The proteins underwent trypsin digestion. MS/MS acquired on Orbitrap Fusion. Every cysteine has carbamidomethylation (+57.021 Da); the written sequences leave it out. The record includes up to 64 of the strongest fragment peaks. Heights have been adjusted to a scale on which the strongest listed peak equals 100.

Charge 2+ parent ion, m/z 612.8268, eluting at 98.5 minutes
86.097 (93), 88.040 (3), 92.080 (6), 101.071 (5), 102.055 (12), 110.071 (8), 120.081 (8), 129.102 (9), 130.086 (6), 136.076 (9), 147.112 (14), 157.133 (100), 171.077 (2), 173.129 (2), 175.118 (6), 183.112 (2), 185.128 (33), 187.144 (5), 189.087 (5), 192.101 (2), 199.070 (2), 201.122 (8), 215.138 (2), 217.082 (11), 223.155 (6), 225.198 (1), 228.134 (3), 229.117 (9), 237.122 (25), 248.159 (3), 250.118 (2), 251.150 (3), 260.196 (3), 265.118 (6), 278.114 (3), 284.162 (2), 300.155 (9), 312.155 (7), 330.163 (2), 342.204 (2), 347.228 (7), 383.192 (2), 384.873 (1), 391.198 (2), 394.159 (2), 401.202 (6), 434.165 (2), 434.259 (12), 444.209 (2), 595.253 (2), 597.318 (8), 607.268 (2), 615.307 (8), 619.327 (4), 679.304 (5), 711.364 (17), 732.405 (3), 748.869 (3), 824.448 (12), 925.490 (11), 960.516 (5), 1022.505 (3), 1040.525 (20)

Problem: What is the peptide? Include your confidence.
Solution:
* ALDTLNYSSIK	firm

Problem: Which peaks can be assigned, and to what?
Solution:
157.133	a(2)
86.097	immonium L/I
185.128	b(2)
1040.525	y(9)
711.364	y(6)
147.112	y(1)
434.259	y(4)
824.448	y(7)
925.490	y(8)
217.082	int DT
229.117	int LD
129.102	y(1)-18
300.155	b(3)
136.076	immonium Y
597.318	y(5)
201.122	int SI
347.228	y(3)
312.155	int LDT-18
401.202	b(4)
130.086	y(1)-17
189.087	int DT-28
187.144	int TL-28
260.196	y(2)
88.040	immonium D
278.114	int NY
1022.505	y(9)-18
228.134	int LN
199.070	int DT-18
383.192	b(4)-18
173.129	int SI-28
215.138	int TL
330.163	int LDT
391.198	int LNY
250.118	int NY-28
183.112	int SI-18
444.209	int DTLN

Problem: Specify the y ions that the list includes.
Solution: y1, y2, y3, y4, y5, y6, y7, y8 and y9.

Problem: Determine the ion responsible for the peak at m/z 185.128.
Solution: For m/z 185.128, the assignment is b(2): the first 2 residues (AL), charge 1+.

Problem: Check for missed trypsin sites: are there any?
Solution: No, none.

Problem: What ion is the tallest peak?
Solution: m/z 157.133 is a(2): the first 2 residues (AL), charge 1+, minus CO.